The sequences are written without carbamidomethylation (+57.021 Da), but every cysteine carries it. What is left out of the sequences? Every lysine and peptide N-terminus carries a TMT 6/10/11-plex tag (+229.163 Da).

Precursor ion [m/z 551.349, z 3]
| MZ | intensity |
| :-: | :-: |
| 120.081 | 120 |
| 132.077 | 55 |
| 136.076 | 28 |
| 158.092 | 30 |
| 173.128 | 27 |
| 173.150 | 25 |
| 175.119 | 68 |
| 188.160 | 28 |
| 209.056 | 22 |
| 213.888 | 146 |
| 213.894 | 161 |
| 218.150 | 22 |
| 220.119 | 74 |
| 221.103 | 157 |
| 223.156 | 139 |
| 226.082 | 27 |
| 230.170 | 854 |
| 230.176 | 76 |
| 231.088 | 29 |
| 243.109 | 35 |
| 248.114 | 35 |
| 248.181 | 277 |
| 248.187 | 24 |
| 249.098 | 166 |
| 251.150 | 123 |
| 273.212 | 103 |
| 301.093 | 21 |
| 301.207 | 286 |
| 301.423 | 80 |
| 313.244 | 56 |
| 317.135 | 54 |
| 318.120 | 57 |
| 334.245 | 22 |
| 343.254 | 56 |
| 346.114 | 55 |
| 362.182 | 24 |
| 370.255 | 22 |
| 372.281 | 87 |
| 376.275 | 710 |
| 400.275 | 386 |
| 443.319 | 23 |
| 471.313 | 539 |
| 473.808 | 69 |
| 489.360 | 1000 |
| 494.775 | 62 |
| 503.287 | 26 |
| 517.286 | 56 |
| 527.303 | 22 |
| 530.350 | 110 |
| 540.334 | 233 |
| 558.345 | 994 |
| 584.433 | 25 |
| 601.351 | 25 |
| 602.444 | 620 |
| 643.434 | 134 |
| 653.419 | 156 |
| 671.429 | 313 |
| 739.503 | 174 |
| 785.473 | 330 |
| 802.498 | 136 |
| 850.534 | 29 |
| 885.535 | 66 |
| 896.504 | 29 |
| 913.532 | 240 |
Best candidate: AVASINQHLLK - almost certain
PTMs: only the fixed ones | Chemical formula: C69[13C]8H132N18[15N]2O19 | Monoisotopic mass: 1651.0187 Da | Bonds covered: 10 of 10 | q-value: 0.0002 | Source protein: Ryanodine receptor 3 (Ryr3, A2AGL3) | Species: Mus musculus | Neutral mass: 1651.025 Da | Order not fixed by the main ion series: none
Identified fragments: 489.360 y2+, 558.345 b4+, 230.170 whole tag, 376.275 y1+, 602.444 y3+, 471.313 b3+, 400.275 b2+, 785.473 b6+, 671.429 b5+, 301.207 b1+, 913.532 b7+, 540.334 b4-H2O+, 739.503 y4+, 653.419 b5-H2O+, 223.156 HL-CO internal, 643.434 a5+, 251.150 HL internal, 530.350 a4+, 273.212 a1+, 372.281 a2+, 885.535 a7+, 517.286 b8-NH3++, 243.109 NQ internal, 896.504 b7-NH3+, 850.534 y5-NH3+, 584.433 y3-H2O+, 443.319 a3+, 370.255 y4++

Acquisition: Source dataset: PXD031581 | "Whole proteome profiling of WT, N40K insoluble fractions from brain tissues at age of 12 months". The sample material stems from Mus musculus. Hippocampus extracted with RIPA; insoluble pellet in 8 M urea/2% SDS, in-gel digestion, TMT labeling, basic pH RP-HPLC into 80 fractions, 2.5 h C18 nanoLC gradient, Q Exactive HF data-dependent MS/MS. Sample conditions: run type: fraction series; material: hippocampus; time: 12 months of age; extract: RIPA-insoluble fraction (8 M urea, 2% SDS); tmt mix: wild type and N40K transgenic; fraction: 25. Proteolysis was carried out with trypsin. Instrument: Q Exactive HF (fragmentation by HCD).